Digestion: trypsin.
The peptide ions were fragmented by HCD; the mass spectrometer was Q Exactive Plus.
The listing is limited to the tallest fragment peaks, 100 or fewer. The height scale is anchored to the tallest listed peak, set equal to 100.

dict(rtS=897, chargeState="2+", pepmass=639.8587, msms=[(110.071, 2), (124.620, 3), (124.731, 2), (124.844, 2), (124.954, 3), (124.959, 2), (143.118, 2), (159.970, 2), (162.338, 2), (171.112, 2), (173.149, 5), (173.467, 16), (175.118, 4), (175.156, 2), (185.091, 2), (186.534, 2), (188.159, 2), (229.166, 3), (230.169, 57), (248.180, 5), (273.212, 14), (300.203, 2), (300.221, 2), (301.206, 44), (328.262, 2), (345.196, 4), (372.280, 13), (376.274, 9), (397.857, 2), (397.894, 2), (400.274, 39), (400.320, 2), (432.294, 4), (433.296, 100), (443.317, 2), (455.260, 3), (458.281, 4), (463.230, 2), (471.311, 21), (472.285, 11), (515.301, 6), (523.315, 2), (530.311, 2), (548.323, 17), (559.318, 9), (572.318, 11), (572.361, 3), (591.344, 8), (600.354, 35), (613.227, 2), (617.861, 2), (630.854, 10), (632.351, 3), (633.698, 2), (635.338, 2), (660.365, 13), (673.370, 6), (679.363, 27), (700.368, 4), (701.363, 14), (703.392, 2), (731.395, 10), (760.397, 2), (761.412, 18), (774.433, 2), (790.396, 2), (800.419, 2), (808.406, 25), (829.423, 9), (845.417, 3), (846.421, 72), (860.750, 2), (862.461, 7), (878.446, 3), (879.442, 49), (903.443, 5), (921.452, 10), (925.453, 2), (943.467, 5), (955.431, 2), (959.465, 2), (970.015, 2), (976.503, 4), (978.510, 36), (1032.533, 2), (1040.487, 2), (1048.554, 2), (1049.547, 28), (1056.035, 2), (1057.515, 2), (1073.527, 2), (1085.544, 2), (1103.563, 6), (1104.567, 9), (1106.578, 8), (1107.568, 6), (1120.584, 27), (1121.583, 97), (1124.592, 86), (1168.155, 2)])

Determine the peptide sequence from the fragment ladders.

The precursor sits at m/z 639.8587 with charge 2+, so the neutral mass is 1277.703 Da.

With water plus a proton (19.018) as the starting point, the y ladder from the C-terminus reads:
y1 376.274: +357.256 = K(+229.16)
y2 433.296: +57.022 = G
y3 548.323: +115.027 = tentatively D
y4 679.363: +131.040 = M
y5 808.406: +129.043 = E
y6 879.442: +71.036 = A
y7 978.510: +99.068 = V
Spacing between the final y ion and MH+: 300.20 = A with the terminal +229.16

In the b series, reading runs from the N-terminus and begins at a proton (1.007):
b1 301.206: +300.199 = A with the terminal +229.16
b2 400.274: +99.068 = V
b3 471.311: +71.037 = A
b4 600.354: +129.043 = E
b5 731.395: +131.041 = M
b6 846.421: +115.026 = tentatively D
b7 903.443: +57.022 = G
From the last b ion to the whole peptide (MH+, less water): 357.26 = K(+229.16)

Partial sequence: [TMT6plex]-AVAEM(115.026 Da)GK[TMT6plex].

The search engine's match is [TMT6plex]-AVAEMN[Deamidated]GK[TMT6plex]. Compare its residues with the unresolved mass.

The gap of 115.026 is N[Deamidated], calculated 115.027.
Peptide mass: 1277.706 Da (calculated).

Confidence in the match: almost certain, 99%
Marked peaks: 143.118 (internal-VA-CO), 171.112 (internal-VA), 230.169 (cleaved tag), 273.212 (a1), 301.206 (b1), 372.280 (a2), 376.274 (y1), 400.274 (b2), 433.296 (y2), 443.317 (a3), 471.311 (b3), 530.311 (y3-H2O), 548.323 (y3), 572.361 (a4), 600.354 (b4), 630.854 (precursor-H2O++), 679.363 (y4), 731.395 (b5), 790.396 (y5-H2O), 808.406 (y5), 846.421 (b6), 879.442 (y6), 903.443 (b7), 978.510 (y7)